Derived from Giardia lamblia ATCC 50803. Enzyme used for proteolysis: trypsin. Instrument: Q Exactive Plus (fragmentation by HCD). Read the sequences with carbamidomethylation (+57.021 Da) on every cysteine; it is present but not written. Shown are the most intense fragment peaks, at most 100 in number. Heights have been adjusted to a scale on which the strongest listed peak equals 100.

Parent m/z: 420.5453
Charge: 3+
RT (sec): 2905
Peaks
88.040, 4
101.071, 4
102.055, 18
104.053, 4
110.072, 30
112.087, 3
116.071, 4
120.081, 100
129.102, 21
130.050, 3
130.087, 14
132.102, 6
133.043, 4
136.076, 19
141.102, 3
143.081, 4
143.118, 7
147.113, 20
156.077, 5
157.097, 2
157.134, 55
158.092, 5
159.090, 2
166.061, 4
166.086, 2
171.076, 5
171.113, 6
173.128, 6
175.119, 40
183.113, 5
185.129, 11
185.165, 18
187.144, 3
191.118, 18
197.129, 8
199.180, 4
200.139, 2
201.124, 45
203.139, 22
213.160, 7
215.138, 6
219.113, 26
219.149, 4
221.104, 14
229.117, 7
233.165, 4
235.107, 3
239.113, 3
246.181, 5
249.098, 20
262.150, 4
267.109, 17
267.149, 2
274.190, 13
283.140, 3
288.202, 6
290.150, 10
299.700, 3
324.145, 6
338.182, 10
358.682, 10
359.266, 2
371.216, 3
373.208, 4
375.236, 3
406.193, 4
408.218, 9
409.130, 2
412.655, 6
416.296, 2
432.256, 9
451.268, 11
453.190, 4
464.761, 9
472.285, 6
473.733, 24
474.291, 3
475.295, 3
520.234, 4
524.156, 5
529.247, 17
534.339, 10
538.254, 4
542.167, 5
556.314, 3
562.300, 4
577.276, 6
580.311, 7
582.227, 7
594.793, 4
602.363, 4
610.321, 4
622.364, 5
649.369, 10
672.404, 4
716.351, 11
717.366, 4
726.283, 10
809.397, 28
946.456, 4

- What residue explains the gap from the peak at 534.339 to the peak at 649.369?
  Measured gap 115.030 versus residue mass 115.027: a match to aspartate (D).

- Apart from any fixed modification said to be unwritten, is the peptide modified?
  None.

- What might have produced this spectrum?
  - ALEHCDLFVR: very high, 99%

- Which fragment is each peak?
  175.119  y1
274.190  y2
534.339  y4
649.369  y5
809.397  y6
946.456  y7
473.733  y7 2+
538.254  y8 2+
594.793  y9 2+
185.129  b2
726.283  b6
158.092  y1-NH3
529.247  y8-H2O 2+
157.134  a2
542.167  EHCD internal
88.040  D immonium
102.055  E immonium
110.072  H immonium
112.087  R-NH3 immonium
120.081  F immonium
133.043  C(cam) immonium
Apparently also in the isolation window: WHEEVEIYR, 3+, precursor 420.87. Ions: b2 324.145, y2 338.182, y3 451.268, b3 453.190, y4 580.311, b4 582.227